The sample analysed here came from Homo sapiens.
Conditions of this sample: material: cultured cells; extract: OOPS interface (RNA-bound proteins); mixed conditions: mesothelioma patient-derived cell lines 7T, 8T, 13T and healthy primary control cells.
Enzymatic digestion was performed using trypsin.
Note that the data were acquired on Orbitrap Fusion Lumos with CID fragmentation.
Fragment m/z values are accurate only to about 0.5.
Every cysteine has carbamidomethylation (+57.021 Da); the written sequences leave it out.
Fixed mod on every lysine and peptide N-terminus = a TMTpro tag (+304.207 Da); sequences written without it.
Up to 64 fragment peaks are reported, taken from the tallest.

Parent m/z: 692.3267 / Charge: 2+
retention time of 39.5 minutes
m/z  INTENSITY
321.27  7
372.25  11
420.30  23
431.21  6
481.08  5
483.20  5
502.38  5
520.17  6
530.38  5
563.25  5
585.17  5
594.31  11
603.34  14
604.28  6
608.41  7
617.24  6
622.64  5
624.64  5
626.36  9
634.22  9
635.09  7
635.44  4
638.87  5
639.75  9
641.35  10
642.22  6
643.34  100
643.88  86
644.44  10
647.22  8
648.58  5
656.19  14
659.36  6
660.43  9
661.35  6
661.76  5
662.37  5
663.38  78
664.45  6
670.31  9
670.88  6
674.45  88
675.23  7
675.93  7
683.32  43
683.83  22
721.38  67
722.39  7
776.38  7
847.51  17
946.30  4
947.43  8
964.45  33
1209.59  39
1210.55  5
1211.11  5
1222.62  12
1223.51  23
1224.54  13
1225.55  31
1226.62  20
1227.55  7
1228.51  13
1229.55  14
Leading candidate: DQDLASCDR
How sure: fairly confident
Elemental formula: C48[13C]7H91N15[15N]2O22S
Monoisotopic mass: 1382.6421 Da
Precursor error: -2.3 ppm
Matched intensity: 33%
Protein match: Putative RNA-binding protein Luc7-like 2 (LUC7L2, Q9Y383)
Residues: 342-350
Species: Homo sapiens
Neutral mass: 1382.639 Da
Residues whose order the peaks leave open: Q2-D3, S6-D8
Fragment ions: 420.30 (b1), 530.38 (b2-18), 608.41 (y5), 663.38 (b3), 664.45 (b3 M+1), 683.32 (precursor-18^2), 721.38 (y6), 722.39 (y6 M+1), 776.38 (b4), 847.51 (b5), 947.43 (y8-17), 964.45 (y8), 1209.59 (b8), 1210.55 (b8 M+1)